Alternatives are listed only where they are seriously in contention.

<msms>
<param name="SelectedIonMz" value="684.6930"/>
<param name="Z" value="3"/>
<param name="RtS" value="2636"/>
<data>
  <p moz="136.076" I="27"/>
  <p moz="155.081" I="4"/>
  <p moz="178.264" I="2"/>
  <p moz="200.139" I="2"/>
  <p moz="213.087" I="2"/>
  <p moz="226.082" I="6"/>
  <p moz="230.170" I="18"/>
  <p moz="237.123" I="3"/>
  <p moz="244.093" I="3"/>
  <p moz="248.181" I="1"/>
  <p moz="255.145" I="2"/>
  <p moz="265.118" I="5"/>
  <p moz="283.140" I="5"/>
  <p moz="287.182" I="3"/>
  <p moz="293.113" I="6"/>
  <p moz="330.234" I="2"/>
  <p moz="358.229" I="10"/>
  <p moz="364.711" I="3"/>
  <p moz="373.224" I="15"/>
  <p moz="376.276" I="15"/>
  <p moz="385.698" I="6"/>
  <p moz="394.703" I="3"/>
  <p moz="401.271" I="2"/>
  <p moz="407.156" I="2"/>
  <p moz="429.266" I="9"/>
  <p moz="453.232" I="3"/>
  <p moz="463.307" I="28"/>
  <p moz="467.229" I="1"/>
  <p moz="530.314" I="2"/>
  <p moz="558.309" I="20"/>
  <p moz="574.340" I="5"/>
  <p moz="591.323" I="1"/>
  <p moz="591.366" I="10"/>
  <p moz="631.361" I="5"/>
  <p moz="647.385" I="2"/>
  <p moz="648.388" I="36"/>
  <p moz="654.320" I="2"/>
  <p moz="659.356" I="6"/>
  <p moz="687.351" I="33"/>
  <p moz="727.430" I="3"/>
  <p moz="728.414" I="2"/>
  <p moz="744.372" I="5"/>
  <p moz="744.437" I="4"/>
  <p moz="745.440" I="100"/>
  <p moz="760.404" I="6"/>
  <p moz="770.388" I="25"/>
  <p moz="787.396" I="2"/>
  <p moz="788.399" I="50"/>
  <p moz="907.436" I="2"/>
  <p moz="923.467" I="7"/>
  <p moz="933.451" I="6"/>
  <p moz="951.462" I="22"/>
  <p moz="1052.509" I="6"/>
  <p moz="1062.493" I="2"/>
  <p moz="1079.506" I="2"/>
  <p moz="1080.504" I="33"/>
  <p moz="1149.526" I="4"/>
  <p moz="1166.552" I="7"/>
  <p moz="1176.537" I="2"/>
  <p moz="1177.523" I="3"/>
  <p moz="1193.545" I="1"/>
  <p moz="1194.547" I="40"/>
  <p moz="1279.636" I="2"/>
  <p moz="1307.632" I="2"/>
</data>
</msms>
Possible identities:
1. (+229.16)-QAEETYENIPGQSK(+229.16) 99%
Calculated monoisotopic mass: 2051.0577 Da
Mass error: -0.3 ppm
Matched intensity: 93%
Cleavages seen: 13 of 13
Neutral mass: 2051.057 Da
Order taken from the database: none
Peak labels:
| m/z | ion |
|---|---|
| 376.276 | y1 |
| 463.307 | y2 |
| 591.366 | y3 |
| 648.388 | y4 |
| 745.440 | y5 |
| 373.224 | y5^2+ |
| 358.229 | b1 |
| 429.266 | b2 |
| 558.309 | b3 |
| 687.351 | b4 |
| 788.399 | b5 |
| 951.462 | b6 |
| 1080.504 | b7 |
| 1194.547 | b8 |
| 1307.632 | b9 |
| 574.340 | y3-17 |
| 287.182 | y3-18^2+ |
| 631.361 | y4-17 |
| 727.430 | y5-18 |
| 728.414 | y5-17 |
| 364.711 | y5-17^2+ |
| 770.388 | b5-18 |
| 933.451 | b6-18 |
| 1062.493 | b7-18 |
| 1176.537 | b8-18 |
| 1177.523 | b8-17 |
| 330.234 | a1 |
| 401.271 | a2 |
| 530.314 | a3 |
| 659.356 | a4 |
| 760.404 | a5 |
| 923.467 | a6 |
| 1052.509 | a7 |
| 1166.552 | a8 |
| 1279.636 | a9 |
| 155.081 | int(PG) |
| 226.082 | int(EN-18) |
| 237.123 | int(TY-28) |
| 244.093 | int(EN) |
| 265.118 | int(TY) |
| 283.140 | int(PGQ) |
| 293.113 | int(YE) |
| 407.156 | int(YEN) |
| 136.076 | imm(Y) |
| 230.170 | whole tag |

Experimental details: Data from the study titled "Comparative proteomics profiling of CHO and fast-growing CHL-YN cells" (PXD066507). The origin of the sample is Cricetulus griseus. Recorded for this sample: tmt channels: CHO-K1-IgG cells, CHL-YN-IgG cells, lung tissue (triplicates); fraction: 23. Proteins were subjected to digestion with trypsin. Instrument used: Orbitrap Fusion Lumos. Fragmentation used: HCD.